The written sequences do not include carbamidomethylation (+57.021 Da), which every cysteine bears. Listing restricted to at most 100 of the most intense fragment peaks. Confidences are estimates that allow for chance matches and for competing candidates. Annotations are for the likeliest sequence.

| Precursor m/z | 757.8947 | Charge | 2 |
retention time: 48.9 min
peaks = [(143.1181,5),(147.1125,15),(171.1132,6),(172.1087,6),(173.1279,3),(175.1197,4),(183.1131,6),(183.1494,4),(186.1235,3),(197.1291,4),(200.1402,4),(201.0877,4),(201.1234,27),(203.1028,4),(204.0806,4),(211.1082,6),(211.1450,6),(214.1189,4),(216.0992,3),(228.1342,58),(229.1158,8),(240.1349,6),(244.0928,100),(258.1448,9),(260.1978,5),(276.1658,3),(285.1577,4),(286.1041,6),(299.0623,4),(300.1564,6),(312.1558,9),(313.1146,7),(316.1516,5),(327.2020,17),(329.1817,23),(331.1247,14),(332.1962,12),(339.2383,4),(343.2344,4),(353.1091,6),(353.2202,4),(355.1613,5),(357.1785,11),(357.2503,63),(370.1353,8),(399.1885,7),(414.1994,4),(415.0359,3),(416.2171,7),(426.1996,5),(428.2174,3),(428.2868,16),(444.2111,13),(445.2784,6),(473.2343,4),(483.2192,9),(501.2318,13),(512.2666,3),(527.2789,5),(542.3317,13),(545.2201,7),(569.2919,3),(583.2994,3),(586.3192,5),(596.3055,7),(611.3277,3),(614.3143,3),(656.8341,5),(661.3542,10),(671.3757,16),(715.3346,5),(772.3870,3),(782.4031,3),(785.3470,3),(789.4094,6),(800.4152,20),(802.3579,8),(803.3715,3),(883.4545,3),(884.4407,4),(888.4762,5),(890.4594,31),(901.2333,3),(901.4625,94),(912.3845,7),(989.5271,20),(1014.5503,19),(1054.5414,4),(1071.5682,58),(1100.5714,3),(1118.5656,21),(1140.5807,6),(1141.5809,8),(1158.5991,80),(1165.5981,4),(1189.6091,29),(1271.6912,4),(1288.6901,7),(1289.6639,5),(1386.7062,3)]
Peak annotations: [(147.11, "y1 +K"), (260.20, "y2 +L"), (357.25, "y3 +P"), (428.29, "y4 +A"), (542.33, "y5 +N"), (671.38, "y6 +E"), (800.42, "y7 +E"), (901.46, "y8 +T"), (1014.55, "y9 +I"), (1071.57, "y10 +G"), (1158.60, "y11 +S"), (1271.69, "y12 +L"), (1386.71, "y13 +D"), (244.09, "b3 +GAD"), (357.18, "b4 +L"), (444.21, "b5 +S"), (501.23, "b6 +G"), (614.31, "b7 +I"), (339.24, "y3-18"), (782.40, "y7-18"), (883.45, "y8-18"), (884.44, "y8-17"), (1054.54, "y10-17"), (527.28, "y10-18^2+"), (1140.58, "y11-18"), (1141.58, "y11-17"), (426.20, "b5-18"), (483.22, "b6-18"), (596.31, "b7-18"), (216.10, "a3"), (329.18, "a4"), (416.22, "a5"), (473.23, "a6"), (586.32, "a7"), (143.12, "internal GI-28"), (171.11, "internal GI"), (173.13, "internal LS-28"), (183.11, "internal LS-18"), (183.15, "internal PL-28"), (201.12, "internal LS"), (211.15, "internal PL"), (240.13, "internal LSG-18"), (258.14, "internal LSG"), (300.16, "internal ADL"), (316.15, "internal DLS")]
Peptide: GADLSGITEENAPLK (0.90)
Elemental formula: C64H107N17O25 | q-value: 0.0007 | Precursor neutral mass: 1513.775 Da | Specificity: one end was not made by the enzyme | Order taken from the database: G1-A2

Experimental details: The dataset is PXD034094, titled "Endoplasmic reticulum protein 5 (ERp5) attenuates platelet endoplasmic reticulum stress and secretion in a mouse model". The sample under study is from Mus musculus. Recorded for this sample: genotype: wild type; material: platelet releasate; treatment: thrombin 0.5 U/ml; time: 5 min; sex: male. Digestion of the proteins employed trypsin. Measured on Q Exactive HF (HCD).